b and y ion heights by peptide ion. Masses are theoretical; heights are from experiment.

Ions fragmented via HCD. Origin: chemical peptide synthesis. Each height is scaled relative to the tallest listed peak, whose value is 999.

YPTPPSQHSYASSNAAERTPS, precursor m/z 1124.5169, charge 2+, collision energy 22
- 362.171/20 b3+
- 460.251/24 y4+
- 660.331/17 y6+
- 731.368/19 y7+
- 771.367/31 b7+
- 895.409/23 y17++
- 908.426/28 b8+
- 943.935/999 y18++
- 972.945/53 b18++
- 994.459/359 y19++
- 995.458/24 b9+
- 1023.469/128 b19++
- 1042.985/57 y20++
- 1071.996/19 b20++
- 1090.512/22 y11+
- 1253.576/26 y12+
- 1340.608/31 y13+
- 1477.667/32 y14+
- 1789.810/20 y17+

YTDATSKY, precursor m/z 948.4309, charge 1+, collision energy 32
- 265.118/325 b2+
- 310.176/945 y2+
- 380.145/999 b3+
- 397.208/759 y3+
- 451.182/567 b4+
- 498.256/559 y4+
- 552.230/320 b5+
- 569.293/345 y5+
- 684.320/310 y6+
- 767.357/404 b7+
- 785.368/248 y7+

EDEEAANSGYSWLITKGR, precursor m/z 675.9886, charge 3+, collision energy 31
- 175.119/132 y1+
- 232.140/204 y2+
- 245.077/373 b2+
- 287.687/47 y5++
- 344.229/34 y6++
- 360.235/178 y3+
- 374.119/223 b3+
- 437.269/84 y7++
- 461.283/477 y4+
- 480.785/132 y8++
- 503.162/39 b4+
- 562.317/84 y9++
- 574.199/44 b5+
- 574.367/433 y5+
- 590.827/300 y10++
- 634.343/598 y11++
- 687.451/334 y6+
- 691.365/780 y12++
- 726.883/999 y13++
- 762.402/842 y14++
- 826.923/273 y15++
- 873.531/269 y7+
- 891.444/149 y16++
- 948.958/58 y17++
- 960.562/367 y8+
- 1123.626/128 y9+
- 1180.647/158 y10+
- 1267.679/95 y11+
- 1381.722/59 y12+

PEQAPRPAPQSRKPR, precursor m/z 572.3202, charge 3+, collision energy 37
- 175.119/669 y1+
- 227.103/999 b2+
- 272.172/130 y2+
- 355.161/679 b3+
- 400.267/243 y3+
- 426.198/263 b4+
- 518.804/690 y9++
- 645.381/410 y11++
- 658.347/160 b12++
- 722.394/269 b13++
- 744.929/498 y13++
- 809.450/532 y14++

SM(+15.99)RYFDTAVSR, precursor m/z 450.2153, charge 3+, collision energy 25
- 175.119/186 y1+
- 181.113/34 y3++
- 216.632/43 y4++
- 262.151/408 y2+
- 267.156/60 y5++
- 277.623/32 b4++
- 351.157/29 b5++
- 361.219/999 y3+
- 391.176/66 b3+
- 408.671/287 b6++
- 432.257/862 y4+
- 459.195/244 b7++
- 533.304/574 y5+
- 554.239/195 b4+
- 557.786/192 y9++
- 631.303/140 y10++
- 648.331/420 y6+
- 701.308/207 b5+
- 795.400/50 y7+
- 816.334/357 b6+
- 917.382/123 b7+
- 988.419/95 b8+

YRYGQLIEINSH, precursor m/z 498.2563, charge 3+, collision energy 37
- 156.077/785 y1+
- 243.109/385 y2+
- 320.172/83 b2+
- 334.661/50 b5++
- 357.152/316 y3+
- 470.236/210 y4+
- 512.267/31 b8++
- 540.257/145 b4+
- 599.278/372 y5+
- 668.315/999 b5+
- 712.362/110 y6+
- 781.399/560 b6+
- 894.483/39 b7+
- 1023.526/39 b8+

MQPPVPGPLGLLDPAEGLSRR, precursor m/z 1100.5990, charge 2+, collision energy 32
- 175.119/91 y1+
- 260.106/83 b2+
- 454.212/49 b4+
- 553.280/44 b5+
- 588.358/74 y5+
- 824.462/155 y16++
- 885.490/999 y8+
- 922.523/41 y18++
- 971.049/546 y19++
- 1315.708/128 b13+
- 1647.918/82 y16+

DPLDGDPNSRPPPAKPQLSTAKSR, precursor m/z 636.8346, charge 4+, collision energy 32
- 175.119/125 y1+
- 213.087/488 b2+
- 326.171/228 b3+
- 441.198/162 b4+
- 445.756/28 y8++
- 494.283/719 y9++
- 498.219/84 b5+
- 552.278/28 b16+++
- 558.330/51 y10++
- 562.331/51 y5+
- 612.346/62 y17+++
- 613.246/72 b6+
- 631.294/73 b12++
- 642.375/43 y12++
- 644.697/866 y18+++
- 649.363/206 y6+
- 683.040/45 y19+++
- 702.047/478 y20+++
- 715.339/39 b14++
- 739.428/107 y14++
- 740.389/999 y21+++
- 762.447/158 y7+
- 778.084/432 y22+++
- 890.505/48 y8+
- 966.542/45 y18++
- 987.558/304 y9+

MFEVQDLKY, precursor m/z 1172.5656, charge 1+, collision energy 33
- 279.116/417 b2+
- 310.176/207 y2+
- 408.159/999 b3+
- 423.260/85 y3+
- 507.227/295 b4+
- 538.287/108 y4+
- 635.286/70 b5+
- 666.346/105 y5+
- 750.313/273 b6+
- 765.414/60 y6+
- 863.397/47 b7+
- 894.457/29 y7+
- 991.492/20 b8+

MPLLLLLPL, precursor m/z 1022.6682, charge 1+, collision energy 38
- 229.101/114 b2+
- 229.155/206 y2+
- 342.185/999 b3+
- 455.269/603 b4+
- 568.353/323 b5+
- 681.437/44 b6+

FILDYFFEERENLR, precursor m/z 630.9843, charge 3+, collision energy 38
- 175.119/216 y1+
- 261.160/189 b2+
- 288.203/42 y2+
- 344.198/104 y5++
- 402.246/71 y3+
- 408.720/137 y6++
- 473.241/27 y7++
- 531.289/62 y4+
- 546.775/89 y8++
- 620.309/129 y9++
- 680.832/8 b10++
- 687.390/24 y5+
- 701.841/911 y10++
- 759.355/369 y11++
- 799.403/85 b6+
- 815.897/999 y12++
- 872.439/104 y13++
- 945.475/7 y7+
- 1075.514/176 b8+
- 1092.543/15 y8+

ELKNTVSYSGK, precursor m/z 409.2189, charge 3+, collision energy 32
- 147.113/211 y1+
- 204.134/391 y2+
- 227.618/7 y4++
- 271.134/11 y5++
- 291.166/919 y3+
- 293.663/6 b5++
- 371.229/16 b3+
- 454.230/186 y4+
- 485.272/68 b4+
- 492.261/13 y9++
- 541.262/999 y5+
- 586.320/190 b5+
- 640.330/34 y6+
- 685.388/7 b6+
- 741.378/6 y7+
- 855.421/11 y8+

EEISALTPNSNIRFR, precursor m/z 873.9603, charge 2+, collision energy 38
- 175.119/421 y1+
- 259.092/999 b2+
- 322.187/170 y2+
- 372.177/172 b3+
- 459.209/78 b4+
- 478.288/69 y3+
- 502.275/357 y8++
- 530.246/128 b5+
- 552.799/117 y9++
- 609.341/58 y10++
- 643.330/42 b6+
- 644.860/80 y11++
- 688.376/280 y12++
- 744.377/36 b7+
- 744.918/324 y13++
- 792.448/37 y6+
- 809.439/163 y14++
- 1003.543/530 y8+
- 1104.591/195 y9+
- 1217.675/107 y10+
- 1288.712/102 y11+
- 1375.744/119 y12+

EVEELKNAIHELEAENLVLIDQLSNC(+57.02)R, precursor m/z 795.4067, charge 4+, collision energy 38
- 175.119/189 y1+
- 229.118/241 b2+
- 268.616/8 y4++
- 335.150/170 y2+
- 358.161/124 b3+
- 449.193/232 y3+
- 457.235/7 b8++
- 487.203/191 b4+
- 536.225/999 y4+
- 559.785/13 y9++
- 582.306/107 b10++
- 600.288/106 b5+
- 646.828/309 b11++
- 649.309/456 y5+
- 703.370/163 b12++
- 728.383/30 b6+
- 767.891/295 b13++
- 777.367/637 y6+
- 787.404/8 y13++
- 803.410/261 b14++
- 842.425/45 b7+
- 860.446/47 y22+++
- 867.931/315 b15++
- 892.394/837 y7+
- 913.463/75 b8+
- 924.952/528 b16++
- 981.494/185 b17++
- 1005.478/440 y8+
- 1008.507/78 y17++
- 1026.547/92 b9+
- 1031.029/10 b18++
- 1118.562/418 y9+
- 1163.605/69 b10+
- 1217.631/67 y10+
- 1292.648/51 b11+
- 1346.708/16 y23++
- 1405.732/49 b12+
- 1475.751/15 y25++
- 1534.775/20 b13+
- 1605.812/15 b14+
- 1734.854/12 b15+